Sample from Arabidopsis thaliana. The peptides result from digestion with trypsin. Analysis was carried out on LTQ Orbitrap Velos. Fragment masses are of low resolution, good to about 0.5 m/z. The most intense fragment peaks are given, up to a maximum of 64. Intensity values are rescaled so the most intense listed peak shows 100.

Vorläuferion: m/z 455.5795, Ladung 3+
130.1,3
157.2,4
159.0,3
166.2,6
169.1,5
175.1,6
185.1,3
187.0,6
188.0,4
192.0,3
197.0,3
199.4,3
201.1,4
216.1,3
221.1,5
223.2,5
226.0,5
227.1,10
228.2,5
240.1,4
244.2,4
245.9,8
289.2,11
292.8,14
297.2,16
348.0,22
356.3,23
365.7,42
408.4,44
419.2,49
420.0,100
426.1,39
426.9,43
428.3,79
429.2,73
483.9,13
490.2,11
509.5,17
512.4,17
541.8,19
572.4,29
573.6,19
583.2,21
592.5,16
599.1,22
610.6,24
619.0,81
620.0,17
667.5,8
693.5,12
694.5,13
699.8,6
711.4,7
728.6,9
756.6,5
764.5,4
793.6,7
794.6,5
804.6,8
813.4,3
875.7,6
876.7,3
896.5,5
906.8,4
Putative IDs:
  KDVM[Oxidation]FGVEKPAK: probable, 95%
Theoretical neutral mass: 1363.7170 Da
Mass error: -0.2 ppm
Explained intensity: 23%
Backbone bonds with an ion: 6 of 11
Order taken from the database: V3-M4, E8-K12
Ion assignments: 619.0 [y11²⁺], 572.4 [y5], 348.0 [b6²⁺], 297.2 [y3-H2O], 292.8 [y8³⁺], 694.5 [b6], 490.2 [b4], 227.1 [b2-NH3], 728.6 [y7], 793.6 [b7], 875.7 [y8], 226.0 [b2-H2O], 794.6 [b7 M+1], 201.1 [y2-NH3], 244.2 [b2], 130.1 [y1-NH3], 876.7 [y8 M+1], 216.1 [a2]